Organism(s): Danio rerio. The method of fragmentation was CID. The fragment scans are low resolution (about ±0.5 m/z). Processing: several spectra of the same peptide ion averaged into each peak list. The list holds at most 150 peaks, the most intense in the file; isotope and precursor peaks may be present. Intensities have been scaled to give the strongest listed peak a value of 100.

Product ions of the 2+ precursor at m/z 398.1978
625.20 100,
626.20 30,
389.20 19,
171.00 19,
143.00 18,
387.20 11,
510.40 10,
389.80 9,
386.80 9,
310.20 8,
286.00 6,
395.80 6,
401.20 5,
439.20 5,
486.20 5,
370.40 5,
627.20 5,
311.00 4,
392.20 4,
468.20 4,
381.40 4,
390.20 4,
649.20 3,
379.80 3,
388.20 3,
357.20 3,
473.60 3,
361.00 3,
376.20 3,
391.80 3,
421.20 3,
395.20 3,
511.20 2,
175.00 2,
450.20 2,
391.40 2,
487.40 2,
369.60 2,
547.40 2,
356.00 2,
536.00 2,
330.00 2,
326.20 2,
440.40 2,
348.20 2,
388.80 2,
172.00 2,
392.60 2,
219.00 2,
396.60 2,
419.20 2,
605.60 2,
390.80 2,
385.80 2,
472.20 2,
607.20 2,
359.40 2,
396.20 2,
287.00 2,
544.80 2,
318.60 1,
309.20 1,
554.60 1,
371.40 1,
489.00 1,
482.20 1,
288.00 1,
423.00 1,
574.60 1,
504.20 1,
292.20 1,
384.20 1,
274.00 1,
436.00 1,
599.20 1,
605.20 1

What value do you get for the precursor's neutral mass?
794.381 Da, i.e. (m/z − 1.00728) × 2.

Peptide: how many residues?
7 residues.

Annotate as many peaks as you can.
310.20 -> y2 +YK | 439.20 -> y3 +E | 510.40 -> y4 +A | 625.20 -> y5 +D | 171.00 -> b2 +GL | 286.00 -> b3 +D | 357.20 -> b4 +A | 486.20 -> b5 +E | 649.20 -> b6 +Y | 421.20 -> y3-H2O | 468.20 -> b5-H2O | 143.00 -> a2 | 389.20 -> prec-H2O²⁺ | 440.40 -> y3+i | 487.40 -> b5+i | 511.20 -> y4+i | 626.20 -> y5+i

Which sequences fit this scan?
GLDAEYK
Assignment confidence: 99%
Alternative assignments: none

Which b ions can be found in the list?
b2, b3, b4, b5 and b6.